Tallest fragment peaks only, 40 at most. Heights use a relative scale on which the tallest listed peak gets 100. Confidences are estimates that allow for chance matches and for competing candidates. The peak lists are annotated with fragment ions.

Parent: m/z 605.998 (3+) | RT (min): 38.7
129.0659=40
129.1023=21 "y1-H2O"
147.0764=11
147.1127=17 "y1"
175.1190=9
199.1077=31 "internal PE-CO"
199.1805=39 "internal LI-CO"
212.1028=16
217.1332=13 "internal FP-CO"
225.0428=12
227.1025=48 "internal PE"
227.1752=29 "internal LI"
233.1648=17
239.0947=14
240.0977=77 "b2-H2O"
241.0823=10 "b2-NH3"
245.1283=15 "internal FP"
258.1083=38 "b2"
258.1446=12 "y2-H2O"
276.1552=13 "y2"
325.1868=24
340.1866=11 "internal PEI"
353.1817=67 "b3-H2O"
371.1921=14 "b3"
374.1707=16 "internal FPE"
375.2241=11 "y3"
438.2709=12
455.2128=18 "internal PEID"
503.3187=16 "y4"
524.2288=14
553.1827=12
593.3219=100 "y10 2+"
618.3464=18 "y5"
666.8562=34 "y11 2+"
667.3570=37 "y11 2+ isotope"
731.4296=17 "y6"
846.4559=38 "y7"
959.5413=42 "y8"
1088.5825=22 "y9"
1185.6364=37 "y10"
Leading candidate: EQLIFPEIDIDKVEK [0.99]
Chemical formula: C83H134N18O27
Matched intensity: 83%
Cleavages seen: 13 of 14
Protein: Large ribosomal subunit protein uL5 (rplE, L7VVJ5)
Observed mass: 1814.972 Da
Order not fixed by the main ion series: E1-Q2

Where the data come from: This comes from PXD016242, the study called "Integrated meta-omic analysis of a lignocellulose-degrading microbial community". Sample details: organism: SEM1b microbial consortium (Ruminiclostridium thermocellum, Coprothermobacter proteolyticus, Methanothermobacter thermautotrophicus and others); material: cells from culture; medium: spruce cellulose medium; time: 13 h. The digest was prepared with trypsin. These are HCD spectra acquired on Q Exactive.